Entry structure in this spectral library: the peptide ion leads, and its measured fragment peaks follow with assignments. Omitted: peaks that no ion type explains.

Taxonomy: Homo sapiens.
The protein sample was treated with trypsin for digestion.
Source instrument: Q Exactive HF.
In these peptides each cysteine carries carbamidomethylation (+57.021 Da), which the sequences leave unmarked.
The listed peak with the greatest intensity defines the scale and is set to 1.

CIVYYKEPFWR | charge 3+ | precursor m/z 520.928
```text
120.081 = 0.12 immonium F
133.043 = 0.22 a1
136.076 = 0.68 immonium Y
159.092 = 0.04 immonium W
175.119 = 0.19 y1
235.144 = 0.28 VY-CO internal
245.130 = 0.07 PF internal
246.127 = 1.00 a2
263.138 = 0.14 VY internal
274.122 = 0.22 b2
292.167 = 0.14 YK internal
303.164 = 0.05 y4 2+
361.195 = 0.05 y2
373.190 = 0.13 b3
431.730 = 0.04 y6 2+
508.264 = 0.14 y3
588.292 = 0.05 y4-NH3
605.321 = 0.87 y4
716.349 = 0.15 y5-H2O
734.367 = 0.28 y5
862.459 = 0.26 y6
1025.516 = 0.19 y7
```
Chance of being right: 99%